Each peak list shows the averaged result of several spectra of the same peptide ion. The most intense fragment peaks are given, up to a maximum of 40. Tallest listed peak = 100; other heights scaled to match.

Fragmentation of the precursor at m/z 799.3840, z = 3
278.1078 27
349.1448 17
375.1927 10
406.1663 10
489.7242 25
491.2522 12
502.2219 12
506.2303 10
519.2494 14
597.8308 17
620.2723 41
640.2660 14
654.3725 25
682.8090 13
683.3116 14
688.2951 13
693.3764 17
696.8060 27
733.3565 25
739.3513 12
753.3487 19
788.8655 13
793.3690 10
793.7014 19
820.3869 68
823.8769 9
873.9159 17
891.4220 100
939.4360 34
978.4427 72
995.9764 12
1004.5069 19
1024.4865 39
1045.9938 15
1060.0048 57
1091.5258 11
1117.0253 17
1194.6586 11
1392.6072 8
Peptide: YNAGLMFTHEDLIASLNMNNK
Chance of being right: 99%
Residues the ladder does not order: F7-D11, N19-K21
Matched peaks: y8 at 891.4220; y7 at 820.3869; y19²⁺ at 1060.0048; y5 at 620.2723; y18²⁺ at 1024.4865; y16²⁺ at 939.4360; b12²⁺ at 696.8060; b2 at 278.1078; y6 at 733.3565; b13²⁺ at 753.3487; precursor-NH3³⁺ at 793.7014; y9 at 1004.5069; b3 at 349.1448; y15²⁺ at 873.9159; y20²⁺ at 1117.0253; b11²⁺ at 640.2660; b5 at 519.2494; b14²⁺ at 788.8655; b12-NH3²⁺ at 688.2951; y17²⁺ at 995.9764; a5 at 491.2522; b5-NH3 at 502.2219; y4 at 506.2303; y3 at 375.1927; precursor-H2O³⁺ at 793.3690; b4 at 406.1663; b12 at 1392.6072

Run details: This sample is of Zea mays origin. The experiment used CID for fragmentation.